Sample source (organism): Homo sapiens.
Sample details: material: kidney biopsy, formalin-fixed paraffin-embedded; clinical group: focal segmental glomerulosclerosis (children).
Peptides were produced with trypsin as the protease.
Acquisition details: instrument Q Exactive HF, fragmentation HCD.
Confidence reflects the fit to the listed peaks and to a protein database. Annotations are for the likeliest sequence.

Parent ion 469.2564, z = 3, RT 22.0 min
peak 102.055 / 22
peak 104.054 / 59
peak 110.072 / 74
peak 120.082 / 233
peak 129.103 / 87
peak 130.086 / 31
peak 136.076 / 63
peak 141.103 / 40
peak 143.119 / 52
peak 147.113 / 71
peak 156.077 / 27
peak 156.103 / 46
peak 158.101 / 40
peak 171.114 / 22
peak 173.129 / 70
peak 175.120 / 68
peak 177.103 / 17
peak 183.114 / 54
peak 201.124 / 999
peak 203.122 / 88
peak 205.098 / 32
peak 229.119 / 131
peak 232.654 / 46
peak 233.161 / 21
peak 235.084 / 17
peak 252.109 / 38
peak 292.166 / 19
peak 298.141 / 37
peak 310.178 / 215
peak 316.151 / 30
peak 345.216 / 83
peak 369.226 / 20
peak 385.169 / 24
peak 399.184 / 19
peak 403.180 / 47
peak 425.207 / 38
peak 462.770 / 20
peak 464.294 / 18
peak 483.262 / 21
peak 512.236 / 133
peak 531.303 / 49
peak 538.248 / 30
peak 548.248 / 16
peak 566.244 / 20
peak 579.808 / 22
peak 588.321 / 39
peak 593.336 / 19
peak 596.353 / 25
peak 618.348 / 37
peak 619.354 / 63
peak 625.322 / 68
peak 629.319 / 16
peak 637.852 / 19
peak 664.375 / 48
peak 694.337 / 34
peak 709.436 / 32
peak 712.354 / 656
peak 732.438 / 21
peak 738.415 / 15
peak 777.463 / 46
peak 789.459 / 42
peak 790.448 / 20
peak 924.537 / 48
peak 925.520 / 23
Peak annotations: 175.120 = y1 +R | 464.294 = y3 +FK(+14.02) | 232.654 = y3++ | 593.336 = y4 +E | 664.375 = y5 +A | 777.463 = y6 +I | 924.537 = y7 +F | 462.770 = y7++ | 531.303 = y8++ +H | 588.321 = y9++ +N | 637.852 = y10++ +V | 579.808 = y9-NH3++ | 203.122 = a2 | 102.055 = Imm-E | 104.054 = Imm-M | 110.072 = Imm-H | 120.082 = Imm-F
Likeliest peptide: MVNHFIAEFK(+14.02)R [70%]